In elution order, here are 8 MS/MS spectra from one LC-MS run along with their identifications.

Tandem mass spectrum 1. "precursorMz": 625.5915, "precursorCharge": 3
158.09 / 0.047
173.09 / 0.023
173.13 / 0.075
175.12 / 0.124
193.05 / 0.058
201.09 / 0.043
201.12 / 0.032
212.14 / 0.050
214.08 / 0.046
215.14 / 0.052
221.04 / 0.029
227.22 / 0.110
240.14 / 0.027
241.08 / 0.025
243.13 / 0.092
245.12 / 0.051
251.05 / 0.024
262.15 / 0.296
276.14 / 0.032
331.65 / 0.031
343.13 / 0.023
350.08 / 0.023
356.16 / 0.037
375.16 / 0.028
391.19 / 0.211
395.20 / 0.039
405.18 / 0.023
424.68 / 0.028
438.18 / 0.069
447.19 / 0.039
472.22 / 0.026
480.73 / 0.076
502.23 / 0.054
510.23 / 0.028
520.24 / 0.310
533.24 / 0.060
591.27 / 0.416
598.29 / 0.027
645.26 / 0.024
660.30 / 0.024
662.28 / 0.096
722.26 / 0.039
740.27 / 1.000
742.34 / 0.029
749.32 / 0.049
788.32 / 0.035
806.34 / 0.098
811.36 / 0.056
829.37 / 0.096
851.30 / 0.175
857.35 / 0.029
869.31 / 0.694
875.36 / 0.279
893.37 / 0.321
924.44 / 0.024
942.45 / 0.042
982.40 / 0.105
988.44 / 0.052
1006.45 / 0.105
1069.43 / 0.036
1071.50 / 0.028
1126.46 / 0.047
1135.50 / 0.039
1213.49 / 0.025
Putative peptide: KM[+15.9949]EQESGSLEC[+45.9877]AEESR
Match probability: 90%
Source protein: Myosin-9 isoform X1 (myh9b, A0AC58J082)
Fragment ions:
  158.09 y(1)-17
  173.09 int AE-28
  173.13 int SL-28
  175.12 y(1)
  193.05 int C[+45.9877]A-28
  201.09 int AE
  201.12 int SL
  212.14 b(2)-64
  215.14 int LE-28
  221.04 int C[+45.9877]A
  243.13 int LE
  245.12 y(2)-17
  262.15 y(2)
  276.14 b(2)
  331.65 b(5)^2
  350.08 int EC[+45.9877]A
  375.16 b(6)^2
  391.19 y(3)
  405.18 b(3)
  438.18 b(8)-18^2
  447.19 b(8)^2
  502.23 y(4)-18
  520.24 y(4)
  533.24 b(4)
  591.27 y(5)
  598.29 b(5)-64
  645.26 b(5)-17
  662.28 b(5)
  722.26 y(6)-18
  740.27 y(6)
  742.34 b(7)-64
  749.32 b(6)
  788.32 b(7)-18
  806.34 b(7)
  829.37 b(8)-64
  851.30 y(7)-18
  869.31 y(7)
  875.36 b(8)-18
  893.37 b(8)
  942.45 b(9)-64
  982.40 y(8)
  988.44 b(9)-18
  1006.45 b(9)
  1069.43 y(9)
  1071.50 b(10)-64
  1126.46 y(10)
  1135.50 b(10)
  1213.49 y(11)

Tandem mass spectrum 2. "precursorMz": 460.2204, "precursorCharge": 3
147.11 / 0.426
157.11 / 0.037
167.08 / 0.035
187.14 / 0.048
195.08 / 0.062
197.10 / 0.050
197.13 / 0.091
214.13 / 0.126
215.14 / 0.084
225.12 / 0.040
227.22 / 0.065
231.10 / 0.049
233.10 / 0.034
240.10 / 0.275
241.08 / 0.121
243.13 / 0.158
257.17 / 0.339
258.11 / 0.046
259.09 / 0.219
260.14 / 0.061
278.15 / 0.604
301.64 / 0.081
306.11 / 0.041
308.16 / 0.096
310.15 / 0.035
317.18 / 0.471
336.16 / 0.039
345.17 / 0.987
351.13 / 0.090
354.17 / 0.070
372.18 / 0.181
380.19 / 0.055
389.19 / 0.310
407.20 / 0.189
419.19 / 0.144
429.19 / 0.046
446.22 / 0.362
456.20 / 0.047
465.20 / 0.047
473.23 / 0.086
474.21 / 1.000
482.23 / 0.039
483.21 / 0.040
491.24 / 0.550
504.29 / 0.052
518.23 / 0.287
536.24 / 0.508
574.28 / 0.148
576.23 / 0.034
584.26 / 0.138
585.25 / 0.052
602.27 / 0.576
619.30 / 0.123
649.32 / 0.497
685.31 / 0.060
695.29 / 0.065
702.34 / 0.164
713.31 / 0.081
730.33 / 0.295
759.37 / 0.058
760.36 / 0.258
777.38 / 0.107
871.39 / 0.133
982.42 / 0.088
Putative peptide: RGMEQQLEEMK
Match probability: 99%
Precursor error: +0.9 ppm
Matched intensity: 78%
Source protein: Myosin-9a isoform X1 (myh9a, A0A8M2BD16)
Order not shown by the fragments: R1-G2
Fragment ions:
  147.11 y(1)
  197.10 b(2)-17
  214.13 b(2)
  215.14 int LE-28
  225.12 int LE-18
  231.10 int EE-28
  240.10 int EQ-18
  241.08 int EE-18
  243.13 int LE
  258.11 int EQ
  259.09 int EE
  260.14 y(2)-18
  278.15 y(2)
  301.64 b(5)^2
  317.18 a(3)
  345.17 b(3)
  354.17 int LEE-18
  372.18 int LEE
  380.19 y(6)-18^2
  389.19 y(3)-18
  407.20 y(3)
  446.22 a(4)
  456.20 b(4)-18
  474.21 b(4)
  518.23 y(4)-18
  536.24 y(4)
  574.28 a(5)
  584.26 b(5)-18
  585.25 b(5)-17
  602.27 b(5)
  649.32 y(5)
  702.34 a(6)
  713.31 b(6)-17
  730.33 b(6)
  759.37 y(6)-18
  760.36 y(6)-17
  777.38 y(6)

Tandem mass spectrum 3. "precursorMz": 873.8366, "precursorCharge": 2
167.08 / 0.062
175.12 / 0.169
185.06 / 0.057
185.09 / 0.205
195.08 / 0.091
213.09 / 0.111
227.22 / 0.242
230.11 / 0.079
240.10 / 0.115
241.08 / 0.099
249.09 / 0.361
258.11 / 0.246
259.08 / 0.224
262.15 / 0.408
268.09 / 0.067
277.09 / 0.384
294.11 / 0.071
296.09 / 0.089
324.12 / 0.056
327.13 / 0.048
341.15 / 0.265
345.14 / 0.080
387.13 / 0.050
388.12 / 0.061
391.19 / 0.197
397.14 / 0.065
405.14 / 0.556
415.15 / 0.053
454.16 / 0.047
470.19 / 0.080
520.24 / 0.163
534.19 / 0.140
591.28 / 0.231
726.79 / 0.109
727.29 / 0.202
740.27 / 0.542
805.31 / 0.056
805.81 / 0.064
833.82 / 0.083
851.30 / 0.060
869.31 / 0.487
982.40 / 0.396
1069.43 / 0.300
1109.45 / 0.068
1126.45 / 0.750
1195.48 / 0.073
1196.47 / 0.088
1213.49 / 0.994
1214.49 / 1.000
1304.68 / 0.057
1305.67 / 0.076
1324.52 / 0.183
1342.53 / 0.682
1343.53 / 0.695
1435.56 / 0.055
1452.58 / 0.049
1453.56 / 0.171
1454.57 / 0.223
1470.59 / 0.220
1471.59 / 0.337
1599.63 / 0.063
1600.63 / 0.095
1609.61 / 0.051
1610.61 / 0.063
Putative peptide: M[+15.9949]EQESGSLEC[+45.9877]AEESR
Match probability: 90%
Source protein: Myosin-9 isoform X1 (myh9b, A0AC58J082)
Fragment ions:
  175.12 y(1)
  213.09 b(2)-64
  230.11 int EQ-28
  240.10 int EQ-18
  249.09 a(2)
  258.11 int EQ
  259.08 b(2)-18
  262.15 y(2)
  277.09 b(2)
  327.13 int QES-18
  341.15 b(3)-64
  345.14 int QES
  387.13 b(3)-18
  388.12 b(3)-17
  391.19 y(3)
  405.14 b(3)
  470.19 b(4)-64
  520.24 y(4)
  534.19 b(4)
  591.28 y(5)
  726.79 y(13)-18^2
  740.27 y(6)
  851.30 y(7)-18
  869.31 y(7)
  982.40 y(8)
  1069.43 y(9)
  1126.45 y(10)
  1195.48 y(11)-18
  1213.49 y(11)
  1214.49 y(11) isotope
  1324.52 y(12)-18
  1342.53 y(12)
  1343.53 y(12) isotope
  1452.58 y(13)-18
  1453.56 y(13)-17
  1454.57 y(13)-17 isotope
  1470.59 y(13)
  1471.59 y(13) isotope
  1599.63 y(14)
  1600.63 y(14) isotope

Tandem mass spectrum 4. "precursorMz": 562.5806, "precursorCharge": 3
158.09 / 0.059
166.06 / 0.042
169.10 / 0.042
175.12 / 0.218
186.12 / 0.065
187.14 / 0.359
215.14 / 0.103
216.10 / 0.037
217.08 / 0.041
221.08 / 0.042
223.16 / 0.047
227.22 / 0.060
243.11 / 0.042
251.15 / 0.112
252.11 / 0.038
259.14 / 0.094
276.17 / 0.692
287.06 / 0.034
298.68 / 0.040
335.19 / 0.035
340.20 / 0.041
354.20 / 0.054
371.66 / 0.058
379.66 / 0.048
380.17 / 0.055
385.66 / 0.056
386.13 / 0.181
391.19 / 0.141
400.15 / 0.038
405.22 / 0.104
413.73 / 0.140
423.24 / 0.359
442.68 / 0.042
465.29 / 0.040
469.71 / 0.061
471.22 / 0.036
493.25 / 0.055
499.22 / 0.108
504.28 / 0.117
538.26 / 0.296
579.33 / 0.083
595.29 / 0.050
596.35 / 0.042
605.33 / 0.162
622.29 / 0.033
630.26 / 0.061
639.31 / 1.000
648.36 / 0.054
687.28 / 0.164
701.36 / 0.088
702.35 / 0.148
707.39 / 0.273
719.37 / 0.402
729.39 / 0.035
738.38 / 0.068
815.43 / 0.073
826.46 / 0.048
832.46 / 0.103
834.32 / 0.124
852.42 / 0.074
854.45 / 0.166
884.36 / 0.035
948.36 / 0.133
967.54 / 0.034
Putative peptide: VC[+45.9877]HLMGM[+15.9949]NVTDFTR
Match probability: 90%
Source protein: Myosin-9 isoform X1 (myh9b, A0AC58J082)
Fragment ions:
  158.09 y(1)-17
  175.12 y(1)
  217.08 int TD
  221.08 a(2)
  223.16 int HL-28
  251.15 int HL
  259.14 y(2)-17
  276.17 y(2)
  287.06 int C[+45.9877]H
  386.13 b(3)
  400.15 int C[+45.9877]HL
  405.22 y(3)-18
  423.24 y(3)
  471.22 a(4)
  499.22 b(4)
  538.26 y(4)
  622.29 y(5)-17
  630.26 b(5)
  639.31 y(5)
  687.28 b(6)
  738.38 y(6)
  834.32 b(7)
  852.42 y(7)
  884.36 b(8)-64
  948.36 b(8)
Probably co-isolated: TLIHNQFLNTLDTR (3+), giving b(2) 215.14, y(3) 391.19, y(4) 504.28, b(5) 579.33, y(5) 605.33, b(6) 707.39, y(6) 719.37, y(7) 832.46, b(7) 854.45, b(8) 967.54

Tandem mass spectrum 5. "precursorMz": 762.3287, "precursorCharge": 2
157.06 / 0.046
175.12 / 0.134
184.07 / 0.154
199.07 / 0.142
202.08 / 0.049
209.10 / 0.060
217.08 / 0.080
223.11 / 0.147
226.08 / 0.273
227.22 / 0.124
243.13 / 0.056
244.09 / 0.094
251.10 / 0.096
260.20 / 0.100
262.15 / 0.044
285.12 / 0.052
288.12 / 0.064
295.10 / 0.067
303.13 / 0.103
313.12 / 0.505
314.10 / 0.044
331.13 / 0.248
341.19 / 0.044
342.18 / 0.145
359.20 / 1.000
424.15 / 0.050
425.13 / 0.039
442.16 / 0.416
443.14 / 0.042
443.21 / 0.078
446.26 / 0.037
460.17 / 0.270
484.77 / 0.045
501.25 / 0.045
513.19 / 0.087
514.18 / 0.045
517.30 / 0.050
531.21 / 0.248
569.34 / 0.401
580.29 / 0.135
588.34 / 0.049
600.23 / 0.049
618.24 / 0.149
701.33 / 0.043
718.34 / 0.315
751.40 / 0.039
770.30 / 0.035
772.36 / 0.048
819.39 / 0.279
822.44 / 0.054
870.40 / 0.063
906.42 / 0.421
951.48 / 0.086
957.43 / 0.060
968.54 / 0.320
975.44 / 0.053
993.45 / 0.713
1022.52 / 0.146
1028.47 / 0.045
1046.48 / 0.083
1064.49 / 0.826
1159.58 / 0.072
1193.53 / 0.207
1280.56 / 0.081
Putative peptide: [+42.0106]-SNSEASSTC[+45.9877]PIPSR
Match probability: 90%
Source protein: Eukaryotic translation initiation factor 4E-binding protein 3 (eif4ebp3, Q5U3D2)
Fragment ions:
  175.12 y(1)
  184.07 int NS-18
  199.07 int SE-18
  202.08 int NS
  217.08 int SE
  226.08 b(2)-18
  244.09 b(2)
  262.15 y(2)
  288.12 int SEA
  303.13 a(3)
  313.12 b(3)-18
  314.10 b(3)-17
  331.13 b(3)
  341.19 y(3)-18
  342.18 y(3)-17
  359.20 y(3)
  442.16 b(4)-18
  443.14 b(4)-17
  460.17 b(4)
  513.19 b(5)-18
  514.18 b(5)-17
  531.21 b(5)
  569.34 y(5)
  600.23 b(6)-18
  618.24 b(6)
  718.34 y(6)
  819.39 y(7)
  906.42 y(8)
  975.44 y(9)-18
  993.45 y(9)
  1046.48 y(10)-18
  1064.49 y(10)
  1193.53 y(11)
  1280.56 y(12)

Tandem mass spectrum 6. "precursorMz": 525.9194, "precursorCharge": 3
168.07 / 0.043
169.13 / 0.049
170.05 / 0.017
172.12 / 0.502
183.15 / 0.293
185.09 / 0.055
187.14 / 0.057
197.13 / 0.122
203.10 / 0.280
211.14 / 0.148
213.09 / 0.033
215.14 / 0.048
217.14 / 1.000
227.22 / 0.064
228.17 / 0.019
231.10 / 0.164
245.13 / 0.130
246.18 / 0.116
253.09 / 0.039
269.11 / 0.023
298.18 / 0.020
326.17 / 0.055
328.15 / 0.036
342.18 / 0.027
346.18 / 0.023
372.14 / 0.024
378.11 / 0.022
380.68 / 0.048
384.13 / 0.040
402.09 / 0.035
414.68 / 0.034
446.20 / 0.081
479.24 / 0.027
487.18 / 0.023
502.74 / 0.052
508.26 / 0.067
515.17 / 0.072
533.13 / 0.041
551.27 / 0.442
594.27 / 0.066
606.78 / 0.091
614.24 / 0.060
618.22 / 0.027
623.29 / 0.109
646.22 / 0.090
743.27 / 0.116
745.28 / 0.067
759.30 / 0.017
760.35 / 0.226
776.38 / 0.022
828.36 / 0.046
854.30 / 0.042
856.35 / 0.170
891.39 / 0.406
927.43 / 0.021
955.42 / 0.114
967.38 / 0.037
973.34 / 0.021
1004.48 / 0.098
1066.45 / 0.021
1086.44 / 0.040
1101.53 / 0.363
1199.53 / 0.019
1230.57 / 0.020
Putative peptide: MLTEPIMHDC[+45.9877]IVK
Match probability: 90%
Source protein: Eukaryotic translation initiation factor 4 gamma 1a isoform X1 (eif4g1a, A0A8M3B020)
Fragment ions:
  183.15 int PI-28
  187.14 int LT-28
  197.13 int LT-18
  203.10 int TE-28
  211.14 int PI
  213.09 int TE-18
  215.14 int LT
  217.14 a(2)
  228.17 y(2)-18
  231.10 int TE
  245.13 b(2)
  246.18 y(2)
  253.09 int HD
  269.11 int MH
  328.15 int TEP
  342.18 int PIM
  346.18 b(3)
  378.11 int DC[+45.9877]I
  380.68 y(6)^2
  384.13 int MHD
  402.09 int HDC[+45.9877]
  446.20 y(7)^2
  479.24 int PIMH
  502.74 y(8)^2
  508.26 y(4)
  515.17 int HDC[+45.9877]I
  533.13 int MHDC[+45.9877]
  551.27 y(9)^2
  594.27 int PIMHD
  606.78 y(10)-18^2
  623.29 y(5)
  743.27 int PIMHDC[+45.9877]
  760.35 y(6)
  891.39 y(7)
  1004.48 y(8)
  1101.53 y(9)
  1230.57 y(10)

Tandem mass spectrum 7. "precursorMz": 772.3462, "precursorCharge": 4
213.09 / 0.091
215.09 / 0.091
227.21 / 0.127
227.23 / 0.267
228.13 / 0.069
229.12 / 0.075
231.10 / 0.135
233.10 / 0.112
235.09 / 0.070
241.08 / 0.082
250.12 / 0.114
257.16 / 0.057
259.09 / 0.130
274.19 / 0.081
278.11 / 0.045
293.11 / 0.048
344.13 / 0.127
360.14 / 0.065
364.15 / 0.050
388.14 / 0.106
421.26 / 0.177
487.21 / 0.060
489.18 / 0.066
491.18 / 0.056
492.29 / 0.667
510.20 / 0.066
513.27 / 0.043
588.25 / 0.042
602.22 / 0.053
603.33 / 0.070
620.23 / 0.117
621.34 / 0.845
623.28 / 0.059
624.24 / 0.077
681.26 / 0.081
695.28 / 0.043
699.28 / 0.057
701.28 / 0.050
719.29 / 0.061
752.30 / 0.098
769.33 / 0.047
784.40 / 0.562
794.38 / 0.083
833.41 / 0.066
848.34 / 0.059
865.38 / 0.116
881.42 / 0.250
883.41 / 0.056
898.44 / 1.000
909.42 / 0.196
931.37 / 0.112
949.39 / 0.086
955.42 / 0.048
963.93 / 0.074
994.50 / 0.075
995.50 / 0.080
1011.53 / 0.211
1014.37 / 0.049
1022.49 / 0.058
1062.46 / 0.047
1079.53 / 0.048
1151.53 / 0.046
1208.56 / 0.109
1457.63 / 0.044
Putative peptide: MTEEEVETLLAGHEDANGC[+45.9877]INYEAFVR
Match probability: 90%
Fragment ions:
  213.09 int TE-18
  215.09 b(2)-18
  228.13 int IN
  229.12 int EV
  231.10 int TE
  233.10 b(2)
  241.08 int EE-18
  250.12 int NY-28
  257.16 y(2)-17
  259.09 int EE
  274.19 y(2)
  278.11 int NY
  293.11 int YE
  344.13 b(3)-18
  360.14 int TEE
  364.15 int YEA
  388.14 int EEE
  421.26 y(3)
  487.21 int EEEV
  489.18 int TEEE
  491.18 b(4)
  492.29 y(4)
  602.22 b(5)-18
  603.33 y(5)-18
  620.23 b(5)
  621.34 y(5)
  701.28 b(6)-18
  719.29 b(6)
  784.40 y(6)
  848.34 b(7)
  881.42 y(7)-17
  898.44 y(7)
  931.37 b(8)-18
  949.39 b(8)
  963.93 b(18)^2
  994.50 y(8)-17
  995.50 y(8)-17 isotope
  1011.53 y(8)
  1062.46 b(9)

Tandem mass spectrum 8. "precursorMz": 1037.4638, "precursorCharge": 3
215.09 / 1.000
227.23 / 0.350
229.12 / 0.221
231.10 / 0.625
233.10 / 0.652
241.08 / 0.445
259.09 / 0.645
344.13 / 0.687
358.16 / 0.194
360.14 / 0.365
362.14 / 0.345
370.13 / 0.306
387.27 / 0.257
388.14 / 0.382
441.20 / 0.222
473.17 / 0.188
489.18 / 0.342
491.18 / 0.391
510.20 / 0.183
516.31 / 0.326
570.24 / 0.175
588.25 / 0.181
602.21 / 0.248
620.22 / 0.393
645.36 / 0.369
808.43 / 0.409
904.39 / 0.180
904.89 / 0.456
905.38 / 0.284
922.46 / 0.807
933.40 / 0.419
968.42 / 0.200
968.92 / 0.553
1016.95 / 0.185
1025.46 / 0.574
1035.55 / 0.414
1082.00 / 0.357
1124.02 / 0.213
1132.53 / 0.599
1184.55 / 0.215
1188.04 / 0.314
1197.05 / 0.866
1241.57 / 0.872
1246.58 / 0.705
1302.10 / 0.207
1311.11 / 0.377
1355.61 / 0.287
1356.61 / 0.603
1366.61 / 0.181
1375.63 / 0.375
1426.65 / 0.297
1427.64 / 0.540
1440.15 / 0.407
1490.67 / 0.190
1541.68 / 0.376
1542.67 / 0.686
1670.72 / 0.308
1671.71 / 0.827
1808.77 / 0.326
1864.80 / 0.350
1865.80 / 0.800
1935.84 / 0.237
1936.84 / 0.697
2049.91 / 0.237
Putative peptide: MTEEEVETLLAGHEDANGC[+45.9877]INYEELVR
Match probability: 90%
Fragment ions:
  215.09 b(2)-18
  229.12 int EV
  231.10 int TE
  233.10 b(2)
  241.08 int EE-18
  259.09 int EE
  344.13 b(3)-18
  358.16 int EEV
  360.14 int TEE
  362.14 b(3)
  370.13 int EEE-18
  387.27 y(3)
  388.14 int EEE
  473.17 b(4)-18
  489.18 int TEEE
  491.18 b(4)
  516.31 y(4)
  602.21 b(5)-18
  620.22 b(5)
  645.36 y(5)
  808.43 y(6)
  904.39 y(15)^2
  922.46 y(7)
  968.42 y(17)^2
  1035.55 y(8)
  1184.55 y(9)
  1188.04 y(21)-17^2
  1241.57 y(10)
  1246.58 b(11)
  1302.10 y(23)-17^2
  1355.61 y(11)
  1366.61 y(24)-17^2
  1426.65 y(12)
  1541.68 y(13)
  1542.67 y(13) isotope
  1670.72 y(14)
  1864.80 y(16)
  1935.84 y(17)

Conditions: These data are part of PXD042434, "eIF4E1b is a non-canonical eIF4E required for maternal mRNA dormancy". Species: Danio rerio. The study asks how the germline-specific cap-binding protein eIF4E1b stores and represses maternal mRNAs in zebrafish. Interaction partners were identified by anti-GFP immunoprecipitation with mass spectrometry from oocytes and embryos expressing GFP-tagged eIF4E1b or eIF4E1c, with wild-type lysates as bead controls. TMT proteomics of embryo stages and proteomics of mutant gonads were also performed. The protein sample was treated with trypsin for digestion. For these spectra the fragmentation method was HCD.